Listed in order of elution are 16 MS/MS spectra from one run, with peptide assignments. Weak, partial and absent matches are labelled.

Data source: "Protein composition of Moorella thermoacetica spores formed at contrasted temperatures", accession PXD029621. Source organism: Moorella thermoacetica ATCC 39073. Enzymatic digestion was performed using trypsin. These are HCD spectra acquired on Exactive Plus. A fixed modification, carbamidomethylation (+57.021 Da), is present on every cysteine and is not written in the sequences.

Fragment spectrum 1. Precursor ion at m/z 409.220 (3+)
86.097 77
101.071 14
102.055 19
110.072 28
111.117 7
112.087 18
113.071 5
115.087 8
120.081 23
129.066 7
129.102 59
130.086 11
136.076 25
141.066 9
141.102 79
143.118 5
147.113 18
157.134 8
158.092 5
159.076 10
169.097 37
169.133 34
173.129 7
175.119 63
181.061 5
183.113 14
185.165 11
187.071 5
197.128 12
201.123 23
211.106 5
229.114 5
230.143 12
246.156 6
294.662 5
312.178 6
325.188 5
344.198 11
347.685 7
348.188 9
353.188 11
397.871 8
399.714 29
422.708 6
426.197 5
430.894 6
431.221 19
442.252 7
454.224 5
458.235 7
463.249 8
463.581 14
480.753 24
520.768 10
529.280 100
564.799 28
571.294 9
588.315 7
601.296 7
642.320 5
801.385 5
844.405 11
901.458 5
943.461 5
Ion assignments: no assignments
Candidate sequences: none found

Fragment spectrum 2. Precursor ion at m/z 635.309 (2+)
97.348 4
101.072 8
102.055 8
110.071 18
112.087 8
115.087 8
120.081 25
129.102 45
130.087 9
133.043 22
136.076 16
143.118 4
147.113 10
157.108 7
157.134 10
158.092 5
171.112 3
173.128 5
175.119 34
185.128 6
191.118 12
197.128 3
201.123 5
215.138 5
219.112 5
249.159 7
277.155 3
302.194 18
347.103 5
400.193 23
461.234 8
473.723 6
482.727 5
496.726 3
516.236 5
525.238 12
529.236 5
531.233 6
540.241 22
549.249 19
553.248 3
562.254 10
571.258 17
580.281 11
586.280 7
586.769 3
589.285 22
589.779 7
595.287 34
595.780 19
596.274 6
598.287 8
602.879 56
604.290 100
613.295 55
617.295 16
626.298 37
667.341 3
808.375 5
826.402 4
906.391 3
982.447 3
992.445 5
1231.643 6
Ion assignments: 102.055 -> E immonium | 110.071 -> H immonium | 112.087 -> R-NH3 immonium | 157.108 -> y1-H2O+ | 158.092 -> y1-NH3+ | 175.119 -> y1+ | 613.295 -> y5+ | 626.298 -> precursor-H2O++ | 826.402 -> y7+
Candidate sequences:
1. TGERVNM[+15.9949]HPGR, very low, 30%
2. another sequence or form, moderate, 70%

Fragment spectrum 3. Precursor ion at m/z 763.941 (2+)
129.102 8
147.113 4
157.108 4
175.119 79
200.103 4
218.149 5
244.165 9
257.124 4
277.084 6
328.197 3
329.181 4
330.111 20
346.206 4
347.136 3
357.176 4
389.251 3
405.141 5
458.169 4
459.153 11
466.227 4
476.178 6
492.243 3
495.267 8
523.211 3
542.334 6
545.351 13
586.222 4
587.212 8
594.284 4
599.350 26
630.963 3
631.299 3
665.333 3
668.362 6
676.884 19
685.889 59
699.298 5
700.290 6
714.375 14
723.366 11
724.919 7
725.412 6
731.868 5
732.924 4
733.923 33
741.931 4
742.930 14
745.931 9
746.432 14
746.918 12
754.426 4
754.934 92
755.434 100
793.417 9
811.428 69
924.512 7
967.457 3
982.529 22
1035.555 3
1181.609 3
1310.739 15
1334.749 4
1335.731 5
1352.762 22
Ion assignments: no assignments
Candidate sequences: not identified
A peptide near this m/z would explain some peaks: QAM[+15.9949]EQLPDGPVQAK, charge 2, m/z 764.38; its peaks: 147.113 -> y1+ | 200.103 -> b2+ | 218.149 -> y2+ | 346.206 -> y3+ | 347.136 -> b3+ | 476.178 -> b4+ | 542.334 -> y5+ | 599.350 -> y6+ | 714.375 -> y7+ | 811.428 -> y8+ | 924.512 -> y9+ | 1181.609 -> y11+

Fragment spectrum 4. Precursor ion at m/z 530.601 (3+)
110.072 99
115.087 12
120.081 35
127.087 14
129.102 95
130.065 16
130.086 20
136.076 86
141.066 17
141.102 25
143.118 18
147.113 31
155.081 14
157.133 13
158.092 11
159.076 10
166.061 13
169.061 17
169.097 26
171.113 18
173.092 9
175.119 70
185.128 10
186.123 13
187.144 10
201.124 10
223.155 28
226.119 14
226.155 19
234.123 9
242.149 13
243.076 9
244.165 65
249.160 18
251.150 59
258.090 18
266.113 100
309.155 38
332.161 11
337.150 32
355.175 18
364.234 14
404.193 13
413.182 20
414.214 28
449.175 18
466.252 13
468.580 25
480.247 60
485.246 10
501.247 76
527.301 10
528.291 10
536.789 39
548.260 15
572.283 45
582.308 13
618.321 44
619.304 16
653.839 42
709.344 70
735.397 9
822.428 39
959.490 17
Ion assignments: no assignments
Candidate sequences: unidentified

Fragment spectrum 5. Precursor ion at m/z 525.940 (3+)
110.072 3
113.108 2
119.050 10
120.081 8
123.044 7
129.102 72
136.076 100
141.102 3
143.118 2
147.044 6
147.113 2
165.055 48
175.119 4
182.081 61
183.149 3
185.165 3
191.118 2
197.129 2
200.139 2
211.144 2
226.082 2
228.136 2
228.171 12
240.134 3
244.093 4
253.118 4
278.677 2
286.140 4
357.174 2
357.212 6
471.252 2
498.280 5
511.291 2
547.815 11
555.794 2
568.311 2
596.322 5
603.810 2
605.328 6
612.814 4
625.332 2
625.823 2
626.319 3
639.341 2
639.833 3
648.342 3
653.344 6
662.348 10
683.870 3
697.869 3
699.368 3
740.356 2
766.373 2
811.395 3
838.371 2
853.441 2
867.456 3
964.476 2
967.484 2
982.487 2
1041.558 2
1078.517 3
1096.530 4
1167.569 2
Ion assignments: no assignments
Candidate sequences: none found

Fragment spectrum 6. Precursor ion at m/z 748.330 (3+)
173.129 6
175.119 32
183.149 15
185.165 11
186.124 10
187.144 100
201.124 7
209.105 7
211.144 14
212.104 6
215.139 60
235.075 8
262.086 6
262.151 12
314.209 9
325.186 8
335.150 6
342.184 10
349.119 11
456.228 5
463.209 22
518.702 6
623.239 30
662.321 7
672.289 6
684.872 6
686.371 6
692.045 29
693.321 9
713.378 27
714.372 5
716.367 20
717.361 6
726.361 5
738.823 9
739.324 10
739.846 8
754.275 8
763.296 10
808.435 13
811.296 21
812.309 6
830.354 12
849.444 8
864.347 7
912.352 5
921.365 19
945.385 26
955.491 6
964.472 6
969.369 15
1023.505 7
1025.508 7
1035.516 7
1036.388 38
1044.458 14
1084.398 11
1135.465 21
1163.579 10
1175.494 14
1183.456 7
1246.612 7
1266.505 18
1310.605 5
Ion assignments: no assignments
Candidate sequences: unknown

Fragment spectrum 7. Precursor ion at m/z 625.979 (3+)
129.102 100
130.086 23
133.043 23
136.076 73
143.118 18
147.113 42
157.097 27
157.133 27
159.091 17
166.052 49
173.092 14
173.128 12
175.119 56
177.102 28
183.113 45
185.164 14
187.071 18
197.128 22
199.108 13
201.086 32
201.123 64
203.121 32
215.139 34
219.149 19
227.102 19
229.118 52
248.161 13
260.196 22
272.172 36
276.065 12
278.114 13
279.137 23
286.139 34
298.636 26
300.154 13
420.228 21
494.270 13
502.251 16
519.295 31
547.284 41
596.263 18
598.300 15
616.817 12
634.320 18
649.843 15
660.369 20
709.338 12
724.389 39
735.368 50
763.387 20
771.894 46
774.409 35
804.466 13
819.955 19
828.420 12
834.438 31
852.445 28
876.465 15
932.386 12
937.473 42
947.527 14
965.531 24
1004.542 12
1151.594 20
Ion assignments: no assignments
Candidate sequences: no reliable match

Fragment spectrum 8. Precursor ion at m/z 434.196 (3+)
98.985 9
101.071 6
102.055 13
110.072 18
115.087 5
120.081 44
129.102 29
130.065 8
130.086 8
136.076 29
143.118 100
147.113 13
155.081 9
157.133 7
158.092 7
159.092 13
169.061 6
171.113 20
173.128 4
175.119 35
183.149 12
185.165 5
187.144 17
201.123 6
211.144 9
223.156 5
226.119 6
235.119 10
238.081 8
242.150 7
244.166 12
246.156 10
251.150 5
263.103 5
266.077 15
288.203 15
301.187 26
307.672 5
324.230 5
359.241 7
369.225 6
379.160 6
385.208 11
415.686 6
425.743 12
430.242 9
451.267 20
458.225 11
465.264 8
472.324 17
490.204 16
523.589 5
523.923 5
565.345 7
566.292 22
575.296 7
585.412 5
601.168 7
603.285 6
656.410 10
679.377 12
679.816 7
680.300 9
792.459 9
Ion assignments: no assignments
Candidate sequences: unknown

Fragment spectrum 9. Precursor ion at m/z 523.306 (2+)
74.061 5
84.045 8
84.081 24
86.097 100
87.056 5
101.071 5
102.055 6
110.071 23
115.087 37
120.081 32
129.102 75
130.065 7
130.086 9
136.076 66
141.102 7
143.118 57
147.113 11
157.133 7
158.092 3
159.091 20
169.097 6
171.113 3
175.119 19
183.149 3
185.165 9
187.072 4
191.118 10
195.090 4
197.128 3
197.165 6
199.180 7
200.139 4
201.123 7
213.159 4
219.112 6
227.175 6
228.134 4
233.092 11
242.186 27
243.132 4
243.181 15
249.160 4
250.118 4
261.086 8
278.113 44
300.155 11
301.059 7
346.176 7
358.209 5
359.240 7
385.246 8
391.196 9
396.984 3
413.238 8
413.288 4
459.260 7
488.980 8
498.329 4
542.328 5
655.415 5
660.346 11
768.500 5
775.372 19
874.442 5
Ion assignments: no assignments
Candidate sequences: unknown

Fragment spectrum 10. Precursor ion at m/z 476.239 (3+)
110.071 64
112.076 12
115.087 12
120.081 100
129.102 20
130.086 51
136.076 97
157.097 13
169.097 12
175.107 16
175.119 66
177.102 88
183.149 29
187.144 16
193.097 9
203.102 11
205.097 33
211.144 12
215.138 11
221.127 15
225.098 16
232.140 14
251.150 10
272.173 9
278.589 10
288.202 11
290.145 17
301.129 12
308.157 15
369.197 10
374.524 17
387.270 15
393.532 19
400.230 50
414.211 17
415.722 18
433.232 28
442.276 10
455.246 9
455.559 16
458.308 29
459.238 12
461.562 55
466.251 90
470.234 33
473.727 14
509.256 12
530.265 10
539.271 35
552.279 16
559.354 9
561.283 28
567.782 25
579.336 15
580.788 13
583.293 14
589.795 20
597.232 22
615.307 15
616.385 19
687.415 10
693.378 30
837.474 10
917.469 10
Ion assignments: no assignments
Candidate sequences: unassigned

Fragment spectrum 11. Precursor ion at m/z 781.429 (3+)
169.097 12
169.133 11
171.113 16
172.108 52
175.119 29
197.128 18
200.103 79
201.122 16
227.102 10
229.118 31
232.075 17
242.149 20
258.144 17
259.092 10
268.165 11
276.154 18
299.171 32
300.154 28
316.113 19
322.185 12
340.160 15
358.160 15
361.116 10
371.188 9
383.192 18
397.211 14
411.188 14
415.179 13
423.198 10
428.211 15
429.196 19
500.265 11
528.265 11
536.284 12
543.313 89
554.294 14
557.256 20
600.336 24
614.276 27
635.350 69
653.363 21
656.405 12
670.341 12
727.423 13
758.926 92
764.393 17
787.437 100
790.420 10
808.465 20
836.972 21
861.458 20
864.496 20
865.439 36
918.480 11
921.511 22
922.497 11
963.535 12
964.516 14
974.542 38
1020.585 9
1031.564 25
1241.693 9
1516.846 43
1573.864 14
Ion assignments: no assignments
Candidate sequences: no confident match

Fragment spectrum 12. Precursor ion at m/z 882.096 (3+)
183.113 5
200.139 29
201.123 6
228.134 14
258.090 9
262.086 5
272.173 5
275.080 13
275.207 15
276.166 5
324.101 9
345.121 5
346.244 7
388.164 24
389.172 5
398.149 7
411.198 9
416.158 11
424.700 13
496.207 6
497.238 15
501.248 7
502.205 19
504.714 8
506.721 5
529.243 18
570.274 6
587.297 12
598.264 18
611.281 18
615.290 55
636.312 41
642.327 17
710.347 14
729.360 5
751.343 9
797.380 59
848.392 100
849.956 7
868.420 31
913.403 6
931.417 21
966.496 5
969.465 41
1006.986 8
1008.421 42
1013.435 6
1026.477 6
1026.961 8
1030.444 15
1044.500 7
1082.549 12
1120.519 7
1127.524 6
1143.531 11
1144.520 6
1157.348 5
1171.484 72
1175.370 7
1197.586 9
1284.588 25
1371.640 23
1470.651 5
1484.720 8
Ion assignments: no assignments
Candidate sequences: no reliable match
A peptide near this m/z would explain some peaks: EACTECYTCWIYCPDSCITR, charge 3, m/z 882.35; its peaks: 276.166 -> y2+ | 636.312 -> y5+ | 751.343 -> y6+ | 848.392 -> y7+ | 1008.421 -> y8+ | 1171.484 -> y9+ | 1470.651 -> y11+

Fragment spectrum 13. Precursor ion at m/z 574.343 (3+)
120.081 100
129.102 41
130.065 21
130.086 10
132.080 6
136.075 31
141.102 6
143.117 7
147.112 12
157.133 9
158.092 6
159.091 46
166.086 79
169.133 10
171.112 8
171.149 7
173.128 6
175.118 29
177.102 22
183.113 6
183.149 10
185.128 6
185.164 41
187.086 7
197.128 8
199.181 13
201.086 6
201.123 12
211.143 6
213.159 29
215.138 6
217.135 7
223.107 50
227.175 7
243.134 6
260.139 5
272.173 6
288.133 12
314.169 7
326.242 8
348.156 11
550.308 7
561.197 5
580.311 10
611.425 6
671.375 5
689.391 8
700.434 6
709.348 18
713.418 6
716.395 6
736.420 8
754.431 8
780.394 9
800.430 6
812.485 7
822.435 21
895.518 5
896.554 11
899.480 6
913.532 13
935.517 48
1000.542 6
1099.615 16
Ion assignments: no assignments
Candidate sequences: no reliable match

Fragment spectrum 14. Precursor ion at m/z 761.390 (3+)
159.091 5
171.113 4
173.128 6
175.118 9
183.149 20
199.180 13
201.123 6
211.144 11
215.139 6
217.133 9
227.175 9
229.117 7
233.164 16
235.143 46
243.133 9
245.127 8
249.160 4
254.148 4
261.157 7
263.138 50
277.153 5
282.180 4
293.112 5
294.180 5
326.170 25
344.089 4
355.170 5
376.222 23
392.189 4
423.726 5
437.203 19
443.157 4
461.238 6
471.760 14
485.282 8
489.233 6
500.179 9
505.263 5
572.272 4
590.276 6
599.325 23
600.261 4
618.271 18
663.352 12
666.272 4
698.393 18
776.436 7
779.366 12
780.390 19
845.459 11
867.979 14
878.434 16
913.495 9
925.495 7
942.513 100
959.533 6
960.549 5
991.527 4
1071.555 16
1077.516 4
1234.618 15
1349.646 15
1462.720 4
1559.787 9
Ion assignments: no assignments
Candidate sequences: no confident match

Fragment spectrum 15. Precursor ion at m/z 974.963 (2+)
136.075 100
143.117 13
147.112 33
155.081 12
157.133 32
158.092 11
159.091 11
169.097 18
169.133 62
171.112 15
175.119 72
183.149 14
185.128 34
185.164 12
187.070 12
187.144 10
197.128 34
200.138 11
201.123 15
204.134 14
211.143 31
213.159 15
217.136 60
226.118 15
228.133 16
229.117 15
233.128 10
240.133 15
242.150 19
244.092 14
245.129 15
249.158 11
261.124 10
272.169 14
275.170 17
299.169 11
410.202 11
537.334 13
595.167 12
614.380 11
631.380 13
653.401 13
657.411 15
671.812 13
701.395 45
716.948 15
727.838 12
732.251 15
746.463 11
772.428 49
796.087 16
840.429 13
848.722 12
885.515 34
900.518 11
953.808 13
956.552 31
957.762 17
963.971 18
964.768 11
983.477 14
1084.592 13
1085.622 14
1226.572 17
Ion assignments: no assignments
Candidate sequences: no confident match

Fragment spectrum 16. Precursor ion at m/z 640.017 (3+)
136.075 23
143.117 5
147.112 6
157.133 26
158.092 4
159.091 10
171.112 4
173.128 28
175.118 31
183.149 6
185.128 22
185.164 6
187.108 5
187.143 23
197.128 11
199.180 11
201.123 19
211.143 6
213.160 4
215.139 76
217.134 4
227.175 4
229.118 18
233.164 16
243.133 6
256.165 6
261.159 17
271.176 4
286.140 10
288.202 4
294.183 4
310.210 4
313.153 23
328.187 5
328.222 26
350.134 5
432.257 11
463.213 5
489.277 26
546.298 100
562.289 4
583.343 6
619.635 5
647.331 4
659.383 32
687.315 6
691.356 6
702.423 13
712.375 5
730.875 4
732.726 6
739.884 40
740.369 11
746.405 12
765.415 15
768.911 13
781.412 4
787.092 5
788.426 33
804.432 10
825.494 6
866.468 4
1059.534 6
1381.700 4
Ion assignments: no assignments
Candidate sequences: unassigned